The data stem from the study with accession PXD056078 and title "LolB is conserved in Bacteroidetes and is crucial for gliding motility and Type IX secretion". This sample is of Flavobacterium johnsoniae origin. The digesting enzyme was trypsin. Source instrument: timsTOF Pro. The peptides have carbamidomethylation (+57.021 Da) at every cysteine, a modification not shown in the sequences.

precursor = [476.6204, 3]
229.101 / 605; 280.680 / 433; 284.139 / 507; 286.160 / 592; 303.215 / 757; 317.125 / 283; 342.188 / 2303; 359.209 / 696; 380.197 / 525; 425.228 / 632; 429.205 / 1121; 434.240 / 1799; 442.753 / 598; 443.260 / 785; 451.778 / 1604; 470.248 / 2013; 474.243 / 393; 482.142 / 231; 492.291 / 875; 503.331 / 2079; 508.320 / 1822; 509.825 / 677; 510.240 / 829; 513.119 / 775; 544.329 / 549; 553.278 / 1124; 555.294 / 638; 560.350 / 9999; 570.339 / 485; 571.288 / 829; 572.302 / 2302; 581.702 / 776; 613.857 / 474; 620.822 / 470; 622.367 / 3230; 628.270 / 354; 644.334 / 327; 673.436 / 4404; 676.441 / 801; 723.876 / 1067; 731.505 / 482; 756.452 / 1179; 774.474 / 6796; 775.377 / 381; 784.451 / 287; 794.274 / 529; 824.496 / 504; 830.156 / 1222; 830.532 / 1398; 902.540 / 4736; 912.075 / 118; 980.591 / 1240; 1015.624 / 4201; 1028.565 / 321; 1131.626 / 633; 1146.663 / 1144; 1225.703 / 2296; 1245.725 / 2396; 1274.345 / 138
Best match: ALPMIQTIGSLKR (very strong)
Molecular formula: C63H114N18O17S
Error: +4.5 ppm
Intensity explained: 60%
Cleavages seen: 9 of 12
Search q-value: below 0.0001
Observed mass: 1426.839 Da
Interpreted peaks:
229.101  internal PM
280.680  y5²⁺
303.215  y2
342.188  internal LPM
443.260  y8-NH3²⁺
451.778  y8²⁺
503.331  y4
508.320  y9²⁺
560.350  y5
571.288  internal PMIQT
613.857  y11-NH3²⁺
622.367  y11²⁺
673.436  y6
774.474  y7
902.540  y8
1015.624  y9
1146.663  y10
1225.703  y11-H2O